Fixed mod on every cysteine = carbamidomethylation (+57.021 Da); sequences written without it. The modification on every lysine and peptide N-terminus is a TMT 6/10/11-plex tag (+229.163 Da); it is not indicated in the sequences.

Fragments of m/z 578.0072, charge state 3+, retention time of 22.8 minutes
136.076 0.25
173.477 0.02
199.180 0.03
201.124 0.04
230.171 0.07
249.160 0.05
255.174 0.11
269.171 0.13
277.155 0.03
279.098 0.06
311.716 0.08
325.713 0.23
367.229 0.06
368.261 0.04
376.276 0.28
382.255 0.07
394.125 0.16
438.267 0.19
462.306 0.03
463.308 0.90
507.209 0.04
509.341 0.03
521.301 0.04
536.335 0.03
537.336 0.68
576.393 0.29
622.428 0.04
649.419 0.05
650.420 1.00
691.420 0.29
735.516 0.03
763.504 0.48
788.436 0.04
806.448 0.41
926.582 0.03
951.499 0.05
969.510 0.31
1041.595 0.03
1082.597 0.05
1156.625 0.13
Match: HAVIIYDDLSK, probability 0.99
Molecular formula: C74[13C]8H132N16[15N]2O22; Calculated mass: 1730.9973 Da; Mass error: +1.4 ppm; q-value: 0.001; Protein's organism: Chlamydomonas reinhardtii; Observed mass: 1731.000 Da; Order not shown by the fragments: none
Ion assignments:
m/z 136.076: imm Y
m/z 201.124: internal-LS
m/z 230.171: intact tag
m/z 249.160: internal-IY-CO
m/z 269.171: b3++
m/z 277.155: internal-IY
m/z 279.098: internal-YD
m/z 325.713: b4++
m/z 367.229: b1+
m/z 376.276: y1+
m/z 382.255: b5++
m/z 394.125: internal-YDD
m/z 438.267: b2+
m/z 463.308: y2+
m/z 507.209: internal-IYDD
m/z 509.341: a3+
m/z 521.301: b7++
m/z 537.336: b3+
m/z 576.393: y3+
m/z 622.428: a4+
m/z 650.420: b4+
m/z 691.420: y4+
m/z 763.504: b5+
m/z 788.436: y5-H2O+
m/z 806.448: y5+
m/z 951.499: y6-H2O+
m/z 969.510: y6+
m/z 1041.595: b7+
m/z 1082.597: y7+
m/z 1156.625: b8+

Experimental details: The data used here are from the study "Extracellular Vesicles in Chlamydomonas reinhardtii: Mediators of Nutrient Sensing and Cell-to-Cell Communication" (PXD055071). Sample origin: Chlamydomonas reinhardtii. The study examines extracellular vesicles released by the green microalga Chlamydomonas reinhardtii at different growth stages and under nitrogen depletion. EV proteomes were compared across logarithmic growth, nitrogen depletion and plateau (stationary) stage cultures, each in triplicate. Experimental condition: material: extracellular vesicles from culture medium. Cleaved with trypsin. These are HCD spectra acquired on Orbitrap Fusion.